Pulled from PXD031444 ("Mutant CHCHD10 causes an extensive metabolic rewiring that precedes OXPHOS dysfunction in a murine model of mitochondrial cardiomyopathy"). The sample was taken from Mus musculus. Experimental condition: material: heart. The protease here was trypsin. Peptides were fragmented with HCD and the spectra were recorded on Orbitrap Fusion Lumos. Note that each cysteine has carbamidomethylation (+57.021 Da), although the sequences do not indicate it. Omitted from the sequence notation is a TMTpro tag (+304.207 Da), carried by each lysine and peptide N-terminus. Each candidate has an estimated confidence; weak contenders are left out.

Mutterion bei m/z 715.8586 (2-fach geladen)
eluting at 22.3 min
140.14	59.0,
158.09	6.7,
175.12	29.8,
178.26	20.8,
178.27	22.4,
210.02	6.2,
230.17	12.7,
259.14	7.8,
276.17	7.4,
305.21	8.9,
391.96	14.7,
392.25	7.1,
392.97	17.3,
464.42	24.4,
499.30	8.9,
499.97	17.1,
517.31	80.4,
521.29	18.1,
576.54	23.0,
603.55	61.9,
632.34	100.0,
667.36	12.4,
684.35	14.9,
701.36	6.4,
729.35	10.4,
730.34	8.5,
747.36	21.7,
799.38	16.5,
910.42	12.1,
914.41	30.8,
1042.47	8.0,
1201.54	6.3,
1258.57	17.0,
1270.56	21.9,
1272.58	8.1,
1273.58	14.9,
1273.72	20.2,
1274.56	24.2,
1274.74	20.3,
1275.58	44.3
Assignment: SEYN(deam)DQLTR
P(correct): 99%
Runners-up: none
Mods: deamidation on N4; Formula: C54[13C]7H96N14[15N]2O23; Calculated mass: 1429.7010 Da; Precursor error: +1.2 ppm; Cleavages seen: 8 of 8; Source protein: Carnitine O-palmitoyltransferase 2, mitochondrial (Cpt2, P52825)
Peak annotations:
140.14	59.0 <?>,
158.09	6.7 <y1-NH3>,
175.12	29.8 <y1>,
178.26	20.8 <?>,
178.27	22.4 <?>,
210.02	6.2 <?>,
230.17	12.7 <?>,
259.14	7.8 <y2-NH3>,
276.17	7.4 <y2>,
305.21	8.9 <intact tag>,
391.96	14.7 <?>,
392.25	7.1 <b1>,
392.97	17.3 <?>,
464.42	24.4 <?>,
499.30	8.9 <y4-H2O>,
499.97	17.1 <?>,
517.31	80.4 <y4>,
521.29	18.1 <b2>,
576.54	23.0 <?>,
603.55	61.9 <?>,
632.34	100.0 <y5>,
667.36	12.4 <?>,
684.35	14.9 <b3>,
701.36	6.4 <?>,
729.35	10.4 <y6-H2O>,
730.34	8.5 <y6-NH3>,
747.36	21.7 <y6>,
799.38	16.5 <b4>,
910.42	12.1 <y7>,
914.41	30.8 <b5>,
1042.47	8.0 <b6>,
1201.54	6.3 <?>,
1258.57	17.0 <?>,
1270.56	21.9 <?>,
1272.58	8.1 <?>,
1273.58	14.9 <?>,
1273.72	20.2 <?>,
1274.56	24.2 <?>,
1274.74	20.3 <?>,
1275.58	44.3 <?>